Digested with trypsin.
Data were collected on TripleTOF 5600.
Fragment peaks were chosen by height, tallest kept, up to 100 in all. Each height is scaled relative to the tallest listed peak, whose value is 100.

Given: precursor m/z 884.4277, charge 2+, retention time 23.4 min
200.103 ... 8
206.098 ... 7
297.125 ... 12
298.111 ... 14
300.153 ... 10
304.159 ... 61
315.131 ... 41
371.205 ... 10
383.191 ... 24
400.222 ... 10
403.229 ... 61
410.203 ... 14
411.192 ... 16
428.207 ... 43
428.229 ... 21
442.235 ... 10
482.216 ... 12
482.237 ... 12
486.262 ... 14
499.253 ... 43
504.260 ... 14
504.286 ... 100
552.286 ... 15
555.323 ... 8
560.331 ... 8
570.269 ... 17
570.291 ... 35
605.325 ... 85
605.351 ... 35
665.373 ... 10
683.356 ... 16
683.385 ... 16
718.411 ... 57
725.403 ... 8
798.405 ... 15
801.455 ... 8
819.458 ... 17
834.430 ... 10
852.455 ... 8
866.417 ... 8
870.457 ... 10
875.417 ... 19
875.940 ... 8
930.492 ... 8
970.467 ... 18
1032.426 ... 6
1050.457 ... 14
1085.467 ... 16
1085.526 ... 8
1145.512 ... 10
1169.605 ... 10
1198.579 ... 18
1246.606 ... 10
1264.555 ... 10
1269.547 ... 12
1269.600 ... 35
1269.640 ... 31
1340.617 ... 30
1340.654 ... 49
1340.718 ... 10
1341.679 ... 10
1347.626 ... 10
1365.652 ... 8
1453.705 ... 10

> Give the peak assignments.
m/z 304.16: y2
m/z 403.23: y3
m/z 504.29: y4
m/z 605.33: y5
m/z 718.41: y6
m/z 819.46: y7
m/z 970.47: y8
m/z 1085.47: y9
m/z 1198.58: y10
m/z 1269.60: y11
m/z 1340.65: y12
m/z 1453.71: y13
m/z 200.10: b2
m/z 315.13: b3
m/z 428.21: b4
m/z 499.25: b5
m/z 570.29: b6
m/z 683.39: b7
m/z 798.41: b8
m/z 1050.46: b10
m/z 1264.56: b12
m/z 1365.65: b13
m/z 486.26: y4-18
m/z 801.46: y7-18
m/z 297.13: b3-18
m/z 298.11: b3-17
m/z 410.20: b4-18
m/z 411.19: b4-17
m/z 482.22: b5-17
m/z 552.29: b6-18
m/z 665.37: b7-18
m/z 1032.43: b10-18
m/z 1145.51: b11-18
m/z 1246.61: b12-18
m/z 1347.63: b13-18
m/z 400.22: a4
m/z 875.42: prec-18^2
m/z 875.94: prec-17^2
m/z 300.15: ADI internal
m/z 1341.68: y12+i

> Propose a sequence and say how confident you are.
QADIAALDC(triox)TLTTVER
Est. probability: 0.90

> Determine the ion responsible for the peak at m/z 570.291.
The ion observed at m/z 570.291 is b6. It represents the first 6 residues (QADIAA), charge 1+.

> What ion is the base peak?
m/z 504.286 is labelled y4, which refers to the last 4 residues (TVER), charge 1+.

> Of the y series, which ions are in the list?
y2, y3, y4, y5, y6, y7, y8, y9, y10, y11, y12 and y13.